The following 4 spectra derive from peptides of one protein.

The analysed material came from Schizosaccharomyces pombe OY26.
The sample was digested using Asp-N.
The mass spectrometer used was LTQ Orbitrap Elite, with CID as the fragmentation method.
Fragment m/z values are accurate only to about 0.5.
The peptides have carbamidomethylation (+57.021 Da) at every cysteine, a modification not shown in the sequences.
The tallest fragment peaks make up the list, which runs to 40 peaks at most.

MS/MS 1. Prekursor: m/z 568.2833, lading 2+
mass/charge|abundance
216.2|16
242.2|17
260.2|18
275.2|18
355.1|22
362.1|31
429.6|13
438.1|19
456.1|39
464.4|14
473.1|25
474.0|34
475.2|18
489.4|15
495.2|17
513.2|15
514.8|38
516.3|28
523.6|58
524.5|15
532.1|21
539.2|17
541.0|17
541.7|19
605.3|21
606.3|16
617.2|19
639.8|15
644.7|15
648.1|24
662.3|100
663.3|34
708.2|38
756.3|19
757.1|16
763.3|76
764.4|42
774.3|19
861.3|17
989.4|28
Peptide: DGSLTGGSVSKGA
P(correct): 99%
Peaks accounted for:
b3: 260.2
y3: 275.2
b4-H2O: 355.1
y4: 362.1
b5-H2O: 456.1
b5: 474.0
b11 2+: 495.2
b6-H2O: 513.2
y7: 605.3
y8: 662.3
y8 M+1: 663.3
b9-H2O: 756.3
y9: 763.3
y9 M+1: 764.4
b9: 774.3
b10: 861.3
b11: 989.4

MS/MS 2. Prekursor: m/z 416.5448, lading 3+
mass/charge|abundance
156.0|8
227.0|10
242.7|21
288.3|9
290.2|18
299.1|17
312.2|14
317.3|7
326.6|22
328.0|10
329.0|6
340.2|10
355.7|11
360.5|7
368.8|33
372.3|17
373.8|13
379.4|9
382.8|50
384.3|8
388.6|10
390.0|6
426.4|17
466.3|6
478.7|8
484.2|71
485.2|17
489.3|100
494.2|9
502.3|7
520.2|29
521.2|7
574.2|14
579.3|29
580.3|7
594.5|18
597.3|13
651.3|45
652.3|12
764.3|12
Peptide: DRFTMLSGIAH
P(correct): 99%
Peaks accounted for:
y1: 156.0
y2: 227.0
y5 2+: 242.7
y6-H2O 2+: 290.2
y6 2+: 299.1
b5-H2O 2+: 317.3
y3: 340.2
y7-H2O 2+: 355.7
b6-H2O 2+: 373.8
b6 2+: 382.8
b7 2+: 426.4
y5-H2O: 466.3
y5: 484.2
y5 M+1: 485.2
b4: 520.2
b4 M+1: 521.2
y6-H2O: 579.3
y6-H2O M+1: 580.3
y6: 597.3
b5: 651.3
b5 M+1: 652.3
b6: 764.3

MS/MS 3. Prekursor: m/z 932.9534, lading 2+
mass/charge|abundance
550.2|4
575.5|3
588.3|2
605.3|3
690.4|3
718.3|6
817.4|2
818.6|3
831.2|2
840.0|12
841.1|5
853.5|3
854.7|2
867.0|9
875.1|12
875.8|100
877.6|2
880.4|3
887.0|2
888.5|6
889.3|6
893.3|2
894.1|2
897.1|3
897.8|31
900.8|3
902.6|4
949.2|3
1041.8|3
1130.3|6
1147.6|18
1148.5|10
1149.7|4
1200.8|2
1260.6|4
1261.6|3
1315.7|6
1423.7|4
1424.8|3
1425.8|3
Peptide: DLGRYLPTGNVECSGRA
P(correct): 99%
Peaks accounted for:
y5: 550.2
b5-NH3: 588.3
b5: 605.3
a6: 690.4
b6: 718.3
y16 2+: 875.8
y11: 1147.6
y11 M+1: 1148.5
y12: 1260.6
y12 M+1: 1261.6
b12: 1315.7
y13: 1423.7
y13 M+1: 1424.8

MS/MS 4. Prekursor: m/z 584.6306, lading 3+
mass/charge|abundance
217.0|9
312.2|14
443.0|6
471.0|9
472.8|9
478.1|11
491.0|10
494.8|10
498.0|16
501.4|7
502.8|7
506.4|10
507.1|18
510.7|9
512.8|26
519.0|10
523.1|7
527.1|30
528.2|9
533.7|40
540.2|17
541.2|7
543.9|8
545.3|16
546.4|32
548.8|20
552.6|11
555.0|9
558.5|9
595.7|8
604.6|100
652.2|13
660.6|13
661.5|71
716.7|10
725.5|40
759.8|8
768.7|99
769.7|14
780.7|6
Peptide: DTSQLAAASRSHSKHGV
P(correct): 99%
Peaks accounted for:
b2: 217.0
y3: 312.2
y9 2+: 498.0
b10 2+: 501.4
y15 3+: 512.8
y10 2+: 533.7
b5: 545.3
y16 3+: 546.4
y12 2+: 604.6
y15 2+: 768.7
b15-H2O 2+: 780.7

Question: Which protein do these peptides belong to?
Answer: L-2-aminoadipate reductase (lys1, P40976).

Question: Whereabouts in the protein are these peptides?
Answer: DGSLTGGSVSKGA (423-435), DRFTMLSGIAH (499-509), DLGRYLPTGNVECSGRA (725-741), DTSQLAAASRSHSKHGV (862-878).

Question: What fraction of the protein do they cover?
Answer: 58 of its 1419 residues (4%).